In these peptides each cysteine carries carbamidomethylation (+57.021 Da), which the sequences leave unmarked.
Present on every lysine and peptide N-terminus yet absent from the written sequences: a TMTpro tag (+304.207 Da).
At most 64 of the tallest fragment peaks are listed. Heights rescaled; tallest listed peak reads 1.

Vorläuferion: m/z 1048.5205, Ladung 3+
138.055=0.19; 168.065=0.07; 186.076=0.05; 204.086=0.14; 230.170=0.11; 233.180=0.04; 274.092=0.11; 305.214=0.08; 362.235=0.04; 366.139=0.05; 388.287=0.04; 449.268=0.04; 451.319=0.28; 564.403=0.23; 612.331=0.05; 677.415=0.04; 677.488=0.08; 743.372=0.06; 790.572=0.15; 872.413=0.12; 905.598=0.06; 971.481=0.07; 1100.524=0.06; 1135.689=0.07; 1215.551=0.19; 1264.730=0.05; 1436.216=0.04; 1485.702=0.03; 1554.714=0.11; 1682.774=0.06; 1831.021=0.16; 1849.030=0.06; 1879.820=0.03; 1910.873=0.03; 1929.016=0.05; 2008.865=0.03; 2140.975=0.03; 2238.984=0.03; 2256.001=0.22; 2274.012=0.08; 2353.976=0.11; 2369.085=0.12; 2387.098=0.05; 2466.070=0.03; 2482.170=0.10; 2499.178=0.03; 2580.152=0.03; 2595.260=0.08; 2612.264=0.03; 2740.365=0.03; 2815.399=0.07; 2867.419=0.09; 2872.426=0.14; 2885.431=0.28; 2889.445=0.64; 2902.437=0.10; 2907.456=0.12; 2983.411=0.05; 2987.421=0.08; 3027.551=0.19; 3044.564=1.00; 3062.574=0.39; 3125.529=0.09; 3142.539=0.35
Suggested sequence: GSYMEVEDNRS(ph)QVETEDLILK
Chance of being right: 99%
Mods: phosphorylation on S11
Chemical formula: C119[13C]14H218N29[15N]4O49PS
Explained intensity: 37%
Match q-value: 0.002
Protein: Aquaporin-4 (Aqp4, P47863)
Protein positions: 275-295
Species: Rattus norvegicus
Fragment annotation:
ion	m/z
y1	451.319
y2	564.403
y3	677.488
y4	790.572
y5	905.598
y7	1135.689
y8	1264.730
y13	1929.016
b1	362.235
b2	449.268
b3	612.331
b4	743.372
b5	872.413
b6	971.481
b7	1100.524
b8	1215.551
b10	1485.702
b13	1879.820
b14	2008.865
b17	2353.976
b19	2580.152
y13-H3PO4	1831.021
b11-H3PO4	1554.714
b12-H3PO4	1682.774
b14-H3PO4	1910.873
b16-H3PO4	2140.975
b17-H3PO4	2256.001
b18-H3PO4	2369.085
b19-H3PO4	2482.170
b20-H3PO4	2595.260
whole tag	305.214

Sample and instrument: Species sampled: Rattus norvegicus. The proteins were cleaved with trypsin. Spectra from Q Exactive HF.